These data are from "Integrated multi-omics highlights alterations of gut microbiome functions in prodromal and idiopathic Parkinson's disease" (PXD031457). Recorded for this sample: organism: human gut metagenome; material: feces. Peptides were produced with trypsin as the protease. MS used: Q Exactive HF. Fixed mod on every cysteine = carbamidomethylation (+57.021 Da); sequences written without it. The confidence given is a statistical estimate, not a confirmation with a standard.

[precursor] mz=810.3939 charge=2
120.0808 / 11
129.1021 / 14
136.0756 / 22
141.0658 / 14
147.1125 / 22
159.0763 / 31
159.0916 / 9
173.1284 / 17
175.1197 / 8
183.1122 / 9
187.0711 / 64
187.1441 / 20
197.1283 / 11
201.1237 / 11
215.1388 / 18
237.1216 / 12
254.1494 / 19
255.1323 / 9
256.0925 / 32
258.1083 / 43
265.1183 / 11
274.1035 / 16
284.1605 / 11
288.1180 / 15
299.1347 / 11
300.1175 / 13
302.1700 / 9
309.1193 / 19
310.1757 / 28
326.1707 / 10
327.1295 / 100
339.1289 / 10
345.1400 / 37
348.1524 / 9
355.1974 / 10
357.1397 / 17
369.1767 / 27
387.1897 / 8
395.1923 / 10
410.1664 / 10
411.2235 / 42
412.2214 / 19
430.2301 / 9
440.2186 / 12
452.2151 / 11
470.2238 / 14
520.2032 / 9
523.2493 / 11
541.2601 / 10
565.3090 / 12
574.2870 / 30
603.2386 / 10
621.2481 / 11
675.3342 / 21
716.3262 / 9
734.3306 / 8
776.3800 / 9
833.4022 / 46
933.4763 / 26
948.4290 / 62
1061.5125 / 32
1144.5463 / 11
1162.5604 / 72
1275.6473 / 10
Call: ADASITIDGTTYTYK
Match probability: 0.99
Alternative assignments: none found
Mods: none; Molecular formula: C71H110N16O27; Precursor mass error: +0.4 ppm; Explained intensity: 69%; Cleavages seen: 13 of 14; Stretches of unproven order: A1-D2
Identified fragments: {"129.1021": "y1-H2O", "136.0756": "Y immonium", "147.1125": "y1", "159.0763": "a2", "173.1284": "int SI-CO", "183.1122": "int SI-H2O", "187.0711": "b2", "187.1441": "int IT-CO", "197.1283": "int IT-H2O", "201.1237": "int SI", "215.1388": "int IT", "237.1216": "int TY-CO", "256.0925": "int DAS-H2O", "258.1083": "b3", "265.1183": "int TY", "274.1035": "int DAS", "284.1605": "int SIT-H2O", "302.1700": "int SIT", "310.1757": "y2", "327.1295": "b4-H2O", "345.1400": "b4", "387.1897": "int DASI", "411.2235": "y3", "541.2601": "b6-H2O", "574.2870": "y4", "675.3342": "y5", "776.3800": "y6", "833.4022": "y7", "948.4290": "y8", "1061.5125": "y9", "1144.5463": "y10-H2O", "1162.5604": "y10", "1275.6473": "y11"}